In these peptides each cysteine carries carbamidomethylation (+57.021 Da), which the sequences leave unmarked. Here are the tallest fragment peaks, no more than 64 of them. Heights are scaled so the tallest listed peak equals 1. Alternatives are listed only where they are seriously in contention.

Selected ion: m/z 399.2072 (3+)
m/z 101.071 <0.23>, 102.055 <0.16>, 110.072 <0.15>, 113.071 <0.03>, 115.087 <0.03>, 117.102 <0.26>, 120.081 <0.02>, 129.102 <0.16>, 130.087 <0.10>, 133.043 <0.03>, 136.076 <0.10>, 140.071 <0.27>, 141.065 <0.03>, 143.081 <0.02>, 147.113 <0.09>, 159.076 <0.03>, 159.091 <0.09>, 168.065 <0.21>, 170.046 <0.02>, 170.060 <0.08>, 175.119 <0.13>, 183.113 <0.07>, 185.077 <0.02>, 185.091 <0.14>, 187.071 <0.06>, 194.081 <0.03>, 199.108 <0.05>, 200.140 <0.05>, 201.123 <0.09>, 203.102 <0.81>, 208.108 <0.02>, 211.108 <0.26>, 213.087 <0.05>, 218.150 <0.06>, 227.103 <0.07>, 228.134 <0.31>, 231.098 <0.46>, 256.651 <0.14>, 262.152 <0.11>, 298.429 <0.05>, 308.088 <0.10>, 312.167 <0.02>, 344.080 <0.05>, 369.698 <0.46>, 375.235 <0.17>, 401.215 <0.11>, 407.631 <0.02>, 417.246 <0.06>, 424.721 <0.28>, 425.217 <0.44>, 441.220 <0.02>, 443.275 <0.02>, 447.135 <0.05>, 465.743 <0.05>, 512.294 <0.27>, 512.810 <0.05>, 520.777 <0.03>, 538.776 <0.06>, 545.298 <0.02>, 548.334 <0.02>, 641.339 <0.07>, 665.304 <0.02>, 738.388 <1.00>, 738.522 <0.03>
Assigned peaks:
- imm. Q, 101.071
- imm. E, 102.055
- imm. H, 110.072
- y1, 175.119
- internal LS-18, 183.113
- internal PE-28, 199.108
- internal VQ-28, 200.140
- internal LS, 201.123
- a2, 203.102
- b2-18, 213.087
- internal PE, 227.103
- internal VQ, 228.134
- b2, 231.098
- y4^2, 256.651
- y2, 262.152
- y5-18^2, 312.167
- y6^2, 369.698
- y3, 375.235
- y7-18^2, 424.721
- y7-17^2, 425.217
- y4, 512.294
- y9-18^2, 538.776
- y5, 641.339
- y6, 738.388
Suggested sequence: TEVQPEHLSR (prob. 99%)
Theoretical neutral mass: 1194.5993 Da; Mass error: +0.4 ppm; Explained intensity: 66%; Order not shown by the fragments: T1-E2, V3-Q4

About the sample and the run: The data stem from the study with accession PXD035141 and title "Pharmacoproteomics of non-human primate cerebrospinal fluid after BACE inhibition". The origin of the sample is Macaca mulatta. Recorded for this sample: material: cerebrospinal fluid. Digest: trypsin. Acquired on Q Exactive with HCD.